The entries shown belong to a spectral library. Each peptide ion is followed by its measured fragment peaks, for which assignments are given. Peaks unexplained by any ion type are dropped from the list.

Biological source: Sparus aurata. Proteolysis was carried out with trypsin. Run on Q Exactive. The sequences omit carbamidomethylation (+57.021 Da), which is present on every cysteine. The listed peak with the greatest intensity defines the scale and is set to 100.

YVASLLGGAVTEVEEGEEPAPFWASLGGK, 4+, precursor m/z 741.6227
229.117/10.7 internal-EV
231.096/15.9 internal-TE
235.143/39.3 a2
241.081/18.9 internal-EE-H2O
245.127/17.3 b2-H2O
259.091/16.3 internal-EE
261.155/17.3 y3
263.138/23.6 b2
298.102/17.9 internal-EEG-H2O
316.112/20.4 internal-EEG
330.164/6.2 internal-VTE
334.174/7.0 b3
374.238/9.9 y4
431.206/8.0 internal-PFW
445.155/8.8 internal-EEGE
461.270/24.6 y5
481.756/56.1 y9²⁺
502.242/8.0 internal-APFW
516.280/9.6 b5-H2O
532.307/33.7 y6
534.288/7.6 b5
565.801/10.8 y11²⁺
647.374/8.5 b6
718.385/55.6 y7
761.417/8.6 b8
814.443/9.1 b9-H2O
832.452/19.2 b9
865.453/23.5 y8
931.522/9.7 b10
962.505/100.0 y9
1033.543/11.7 y10
1130.595/63.9 y11
1143.600/6.8 b12-H2O
1161.611/6.4 b12
1259.637/8.1 y12
Match probability: 0.99

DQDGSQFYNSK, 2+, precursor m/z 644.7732
101.071/27.8 imm(Q)
120.080/17.2 imm(F)
129.102/79.5 y1-H2O
130.086/25.9 y1-NH3
136.075/100.0 imm(Y)
147.112/54.3 y1
216.097/17.7 a2
226.081/15.1 b2-H2O
227.065/34.5 b2-NH3
234.144/28.9 y2
244.091/58.6 b2
348.186/31.3 y3
359.118/14.4 b3
511.248/35.7 y4
658.314/20.4 y5
930.425/25.6 y8
1045.451/37.8 y9
Match probability: 0.99

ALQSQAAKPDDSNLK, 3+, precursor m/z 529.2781
129.102/100.0 y1-H2O
130.087/22.4 y1-NH3
147.113/36.9 y1
157.134/95.8 a2
185.129/21.3 b2
198.087/8.0 internal-QS-H2O
200.139/13.1 internal-AK
216.098/26.6 internal-QS
260.197/10.9 y2
287.135/13.7 internal-SQA
394.693/10.1 y7²⁺
576.298/12.6 y5
585.295/7.9 y11-NH3²⁺
637.324/9.6 y12²⁺
691.326/10.5 y6
692.843/17.7 y13-NH3²⁺
770.372/8.0 y7-H2O
788.378/84.2 y7
916.472/11.0 y8
1058.549/12.7 y10
Match probability: 0.99